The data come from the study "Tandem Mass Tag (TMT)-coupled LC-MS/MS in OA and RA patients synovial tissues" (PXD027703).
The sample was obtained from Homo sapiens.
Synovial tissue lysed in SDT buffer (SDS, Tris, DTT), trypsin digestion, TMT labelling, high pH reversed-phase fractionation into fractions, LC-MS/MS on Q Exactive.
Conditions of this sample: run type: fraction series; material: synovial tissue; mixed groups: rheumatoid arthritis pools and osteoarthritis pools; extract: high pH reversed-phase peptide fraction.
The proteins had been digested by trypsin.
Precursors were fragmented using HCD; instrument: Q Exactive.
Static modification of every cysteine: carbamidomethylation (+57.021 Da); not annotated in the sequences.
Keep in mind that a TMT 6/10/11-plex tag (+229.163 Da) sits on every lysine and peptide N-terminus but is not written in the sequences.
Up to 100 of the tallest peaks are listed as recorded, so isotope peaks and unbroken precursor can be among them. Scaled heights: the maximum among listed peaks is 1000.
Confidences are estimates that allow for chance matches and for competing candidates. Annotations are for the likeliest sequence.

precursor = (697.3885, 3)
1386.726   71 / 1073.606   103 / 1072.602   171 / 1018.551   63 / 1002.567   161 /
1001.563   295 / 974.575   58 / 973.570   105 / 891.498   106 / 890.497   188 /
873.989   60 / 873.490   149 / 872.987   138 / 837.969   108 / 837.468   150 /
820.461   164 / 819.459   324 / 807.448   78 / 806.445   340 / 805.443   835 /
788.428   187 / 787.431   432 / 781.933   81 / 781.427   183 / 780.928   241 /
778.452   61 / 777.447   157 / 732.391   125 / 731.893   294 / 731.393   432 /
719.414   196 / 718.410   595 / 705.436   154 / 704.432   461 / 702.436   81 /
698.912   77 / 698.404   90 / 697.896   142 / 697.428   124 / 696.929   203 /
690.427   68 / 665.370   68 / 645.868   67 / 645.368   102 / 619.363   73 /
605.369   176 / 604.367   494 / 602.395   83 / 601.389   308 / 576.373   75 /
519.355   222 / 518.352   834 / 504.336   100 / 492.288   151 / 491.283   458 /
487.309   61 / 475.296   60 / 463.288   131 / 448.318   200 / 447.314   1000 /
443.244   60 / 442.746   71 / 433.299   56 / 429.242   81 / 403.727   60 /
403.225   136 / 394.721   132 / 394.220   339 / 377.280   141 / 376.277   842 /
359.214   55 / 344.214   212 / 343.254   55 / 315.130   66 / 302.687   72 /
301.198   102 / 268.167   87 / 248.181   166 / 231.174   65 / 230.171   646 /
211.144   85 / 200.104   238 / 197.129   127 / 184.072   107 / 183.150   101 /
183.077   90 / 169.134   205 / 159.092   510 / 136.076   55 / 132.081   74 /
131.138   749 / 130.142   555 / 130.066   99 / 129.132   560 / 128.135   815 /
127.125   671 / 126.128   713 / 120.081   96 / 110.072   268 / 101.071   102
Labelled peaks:
y1	376.28
y2	447.31
y3	518.35
y4	704.43
y5	819.46
y6	890.50
y7	1018.55
b1	344.21
b2	491.28
b3	604.37
b4	718.41
b5	805.44
b7	1001.56
b8	1072.60
b11	1386.73
b5-H2O	787.43
a2	463.29
a3	576.37
a5	777.45
a7	973.57
int. PV-CO	169.13
int. PV	197.13
int. AQ	200.10
int. PVA	268.17
int. QAD	315.13
immonium Q	101.07
immonium F	120.08
immonium W	159.09
whole tag	230.17
tag reporter	126.13
tag reporter	127.13
tag reporter	128.14
tag reporter	129.13
tag reporter	130.14
tag reporter	131.14
whole tag 13C	231.17
y1 13C	377.28
y2 13C	448.32
b2 13C	492.29
y3 13C	519.36
b3 13C	605.37
y4 13C	705.44
b4 13C	719.41
a5 13C	778.45
b5-H2O 13C	788.43
b5 13C	806.45
b5 13C2	807.45
y5 13C	820.46
y6 13C	891.50
a7 13C	974.58
b7 13C	1002.57
b8 13C	1073.61
Proposed sequence: NFINSPVAQADWAAK - secure
Formula: C90[13C]8H150N22[15N]2O26; Error: +3.6 ppm; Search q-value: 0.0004; Taxon: Homo sapiens; Neutral mass: 2089.144 Da; Stretches of unproven order: P6-V7